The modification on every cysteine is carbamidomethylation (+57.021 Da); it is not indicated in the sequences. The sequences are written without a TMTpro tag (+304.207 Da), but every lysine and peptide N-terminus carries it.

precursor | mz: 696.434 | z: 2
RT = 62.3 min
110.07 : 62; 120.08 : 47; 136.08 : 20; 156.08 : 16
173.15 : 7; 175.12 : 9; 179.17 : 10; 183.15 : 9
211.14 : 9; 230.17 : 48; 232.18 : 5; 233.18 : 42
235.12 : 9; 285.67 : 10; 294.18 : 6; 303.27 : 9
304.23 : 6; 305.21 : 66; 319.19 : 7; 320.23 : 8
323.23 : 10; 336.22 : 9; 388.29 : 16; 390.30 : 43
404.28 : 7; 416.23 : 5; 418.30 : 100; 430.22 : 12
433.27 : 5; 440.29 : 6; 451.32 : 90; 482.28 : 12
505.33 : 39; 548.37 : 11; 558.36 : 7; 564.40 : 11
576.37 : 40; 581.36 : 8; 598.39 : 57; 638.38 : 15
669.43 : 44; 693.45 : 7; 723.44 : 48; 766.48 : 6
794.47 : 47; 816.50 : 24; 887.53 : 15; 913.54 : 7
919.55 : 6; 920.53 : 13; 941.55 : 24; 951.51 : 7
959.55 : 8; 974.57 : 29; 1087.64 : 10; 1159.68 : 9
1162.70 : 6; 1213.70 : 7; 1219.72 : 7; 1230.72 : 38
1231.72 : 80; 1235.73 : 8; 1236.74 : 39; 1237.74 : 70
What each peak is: 120.08 (Imm-F), 305.21 (tag ion), 390.30 (a1), 418.30 (b1), 451.32 (y1), 505.33 (b2), 548.37 (a3), 558.36 (b3-H2O), 576.37 (b3), 581.36 (y2-NH3), 598.39 (y2), 669.43 (y3), 723.44 (b4), 766.48 (a5), 794.47 (b5), 816.50 (y4), 887.53 (y5), 913.54 (a6), 941.55 (b6), 974.57 (y6)
Rank 1: LSAFAFK [confident, 99%]
Formula: C55[13C]14H108N10[15N]4O15 | Explained intensity: 51% | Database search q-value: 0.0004 | Taxon: Homo sapiens | Order not shown by the fragments: none

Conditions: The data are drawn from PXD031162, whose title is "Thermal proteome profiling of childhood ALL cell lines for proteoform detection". The sample material stems from Homo sapiens. Sample conditions: material: cells; health: childhood B cell precursor acute lymphoblastic leukemia; extract: soluble protein after heat treatment; fraction: 55. Protease: trypsin. Acquisition: HCD on Q Exactive HF.